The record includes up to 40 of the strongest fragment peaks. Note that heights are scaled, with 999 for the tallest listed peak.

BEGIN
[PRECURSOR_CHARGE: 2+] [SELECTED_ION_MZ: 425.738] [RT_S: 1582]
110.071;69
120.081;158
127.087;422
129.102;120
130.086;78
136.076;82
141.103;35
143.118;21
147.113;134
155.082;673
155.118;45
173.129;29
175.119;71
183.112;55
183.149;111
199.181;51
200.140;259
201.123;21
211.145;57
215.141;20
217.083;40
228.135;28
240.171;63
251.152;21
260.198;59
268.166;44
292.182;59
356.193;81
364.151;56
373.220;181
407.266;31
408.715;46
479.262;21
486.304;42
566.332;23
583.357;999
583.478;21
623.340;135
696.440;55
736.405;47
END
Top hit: NISEFIK (90%)
PTMs: none
Calculated mass: 849.4596 Da
Explained intensity: 22%
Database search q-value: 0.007
Measured neutral mass: 849.461 Da
Order taken from the database: N1-I2, S3-E4
Peak assignments: 200.140 a2, 120.081 Imm-F, 623.340 y5, 147.113 y1, 129.102 y1-H2O, 130.086 y1-NH3, 260.198 y2, 407.266 y3, 228.135 b2

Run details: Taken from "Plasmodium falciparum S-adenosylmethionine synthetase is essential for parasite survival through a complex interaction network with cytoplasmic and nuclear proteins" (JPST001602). The sample: organism: Plasmodium falciparum; strain: NF54; extract: streptavidin pull-down of biotinylated proteins; method: nanoLC-MS/MS Orbitrap Exploris 480 DDA positive mode. The protease used was trypsin. Fragmentation by HCD.